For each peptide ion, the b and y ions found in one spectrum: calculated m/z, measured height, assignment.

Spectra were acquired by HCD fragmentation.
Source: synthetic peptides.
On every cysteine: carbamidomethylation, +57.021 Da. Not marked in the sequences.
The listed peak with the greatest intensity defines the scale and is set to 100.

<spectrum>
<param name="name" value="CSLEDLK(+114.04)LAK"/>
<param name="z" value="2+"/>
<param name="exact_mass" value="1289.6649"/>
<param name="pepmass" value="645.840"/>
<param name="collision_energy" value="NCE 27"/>
<masses>147.113 218.150 248.070 331.234 361.154 490.197 522.308 565.824 573.372 605.224 686.456 801.483 930.525 960.445 1043.609 1073.530 1130.642 1144.567</masses>
<heights>29 21 50 25 25 22 8 7 23 14 25 72 100 10 91 8 22 14</heights>
<label>"y1" "y2" "b2" "y3" "b3" "b4" "y8++" "y9++" "y4" "b5" "y5" "y6" "y7" "b7" "y8" "b8" "y9" "b9"</label>
</spectrum>

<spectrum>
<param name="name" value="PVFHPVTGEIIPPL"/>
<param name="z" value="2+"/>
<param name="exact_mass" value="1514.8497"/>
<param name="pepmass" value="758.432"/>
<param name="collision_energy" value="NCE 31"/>
<masses>197.128 229.155 326.207 344.197 481.256 482.748 539.290 586.837 660.372 677.377 778.425 835.446 964.489 1077.573 1172.667 1190.657</masses>
<heights>10 23 100 4 6 2 2 2 2 4 2 1 9 19 5 32</heights>
<label>"b2" "y2" "y3" "b3" "b4" "b9++" "b10++" "y11++" "y12++" "b6" "b7" "b8" "b9" "b10" "y11" "b11"</label>
</spectrum>

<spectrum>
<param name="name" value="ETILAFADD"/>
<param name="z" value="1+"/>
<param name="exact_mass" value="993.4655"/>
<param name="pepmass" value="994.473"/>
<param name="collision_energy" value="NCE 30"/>
<masses>134.045 231.098 249.072 320.109 344.182 457.266 467.177 528.303 651.298</masses>
<heights>7 33 36 28 100 57 22 58 16</heights>
<label>"y1" "b2" "y2" "y3" "b3" "b4" "y4" "b5" "y6"</label>
</spectrum>

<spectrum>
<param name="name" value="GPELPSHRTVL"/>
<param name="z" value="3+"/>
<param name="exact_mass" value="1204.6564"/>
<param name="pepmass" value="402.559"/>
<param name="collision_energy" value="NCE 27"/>
<masses>132.102 155.081 231.170 284.124 313.193 356.709 405.235 461.777 488.254 488.319 526.298 537.788 574.825 625.378 712.410 809.463</masses>
<heights>9 19 2 9 7 4 100 22 1 8 26 2 4 11 13 34</heights>
<label>"y1" "b2" "y2" "b3" "y5++" "y6++" "y7++" "y8++" "b9++" "y4" "y9++" "b10++" "y10++" "y5" "y6" "y7"</label>
</spectrum>

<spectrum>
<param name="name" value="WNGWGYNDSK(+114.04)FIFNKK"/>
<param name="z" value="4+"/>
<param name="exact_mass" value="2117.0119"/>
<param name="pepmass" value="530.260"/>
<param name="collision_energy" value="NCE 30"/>
<masses>147.113 217.139 268.663 275.208 301.130 325.205 358.151 389.251 398.739 452.242 506.596 519.808 536.319 544.230 563.324 601.252 620.838 649.403 677.859 759.391 787.902 796.472 1038.609 1125.641</masses>
<heights>21 2 4 13 16 2 14 21 5 2 5 10 62 3 42 26 66 23 100 18 54 31 4 4</heights>
<label>"y1" "y5+++" "y4++" "y2" "b2" "y5++" "b3" "y3" "y6++" "y10+++" "y11+++" "y7++" "y4" "b4" "y8++" "b5" "y9++" "y5" "y10++" "y11++" "y12++" "y6" "y7" "y8"</label>
</spectrum>

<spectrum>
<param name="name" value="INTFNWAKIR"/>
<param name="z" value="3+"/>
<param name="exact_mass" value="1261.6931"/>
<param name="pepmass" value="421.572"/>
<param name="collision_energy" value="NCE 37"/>
<masses>175.119 228.134 244.171 288.203 329.182 337.211 394.232 416.298 467.767 487.335 518.290 673.414 787.457 934.526 1035.573</masses>
<heights>58 9 2 31 1 9 9 42 6 100 3 77 100 35 2</heights>
<label>"y1" "b2" "y4++" "y2" "b3" "y5++" "y6++" "y3" "y7++" "y4" "y8++" "y5" "y6" "y7" "y8"</label>
</spectrum>

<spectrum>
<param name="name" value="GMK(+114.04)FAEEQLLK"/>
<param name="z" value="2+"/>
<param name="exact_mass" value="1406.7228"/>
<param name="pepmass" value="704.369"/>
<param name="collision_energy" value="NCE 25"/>
<masses>147.113 189.069 260.197 373.281 431.207 501.340 574.774 578.276 610.338 630.382 649.313 675.858 759.425 778.355 830.462 907.398 977.530 1035.456 1148.541 1219.668 1261.625</masses>
<heights>14 2 12 7 70 8 2 23 100 13 10 18 21 6 54 4 96 4 8 10 10</heights>
<label>"y1" "b2" "y2" "y3" "b3" "y4" "b9++" "b4" "y9++" "y5" "b5" "y10++" "y6" "b6" "y7" "b7" "y8" "b8" "b9" "y9" "b10"</label>
</spectrum>